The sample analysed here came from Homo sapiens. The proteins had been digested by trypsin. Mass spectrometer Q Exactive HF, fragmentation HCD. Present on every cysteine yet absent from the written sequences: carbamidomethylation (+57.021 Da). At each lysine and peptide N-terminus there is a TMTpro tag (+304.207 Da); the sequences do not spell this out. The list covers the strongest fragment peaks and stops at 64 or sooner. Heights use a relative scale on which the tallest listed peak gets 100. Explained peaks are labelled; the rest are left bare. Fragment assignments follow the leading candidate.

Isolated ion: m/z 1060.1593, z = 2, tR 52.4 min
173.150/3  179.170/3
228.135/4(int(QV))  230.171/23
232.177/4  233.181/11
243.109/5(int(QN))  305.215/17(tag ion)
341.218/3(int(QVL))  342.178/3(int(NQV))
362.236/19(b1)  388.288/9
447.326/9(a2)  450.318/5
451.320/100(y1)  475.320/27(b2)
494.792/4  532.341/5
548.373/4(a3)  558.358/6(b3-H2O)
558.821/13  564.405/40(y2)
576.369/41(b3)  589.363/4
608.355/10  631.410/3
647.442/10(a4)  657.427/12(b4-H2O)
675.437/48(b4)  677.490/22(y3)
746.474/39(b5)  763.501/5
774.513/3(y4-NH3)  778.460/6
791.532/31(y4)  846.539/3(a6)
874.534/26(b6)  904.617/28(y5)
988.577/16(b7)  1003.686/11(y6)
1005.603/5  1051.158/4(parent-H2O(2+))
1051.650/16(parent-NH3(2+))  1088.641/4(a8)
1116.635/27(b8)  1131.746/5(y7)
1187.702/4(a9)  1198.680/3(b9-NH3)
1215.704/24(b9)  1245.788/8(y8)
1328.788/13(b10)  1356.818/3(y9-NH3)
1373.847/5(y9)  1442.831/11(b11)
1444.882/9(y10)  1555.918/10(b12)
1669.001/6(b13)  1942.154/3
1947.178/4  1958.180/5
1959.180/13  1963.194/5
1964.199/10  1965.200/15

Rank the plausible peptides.
GLTVAQNQVLNLIK (confidence 99%)

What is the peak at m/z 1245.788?
It is y8 at m/z 1245.788: the last 8 residues (NQVLNLIK), charge 1+.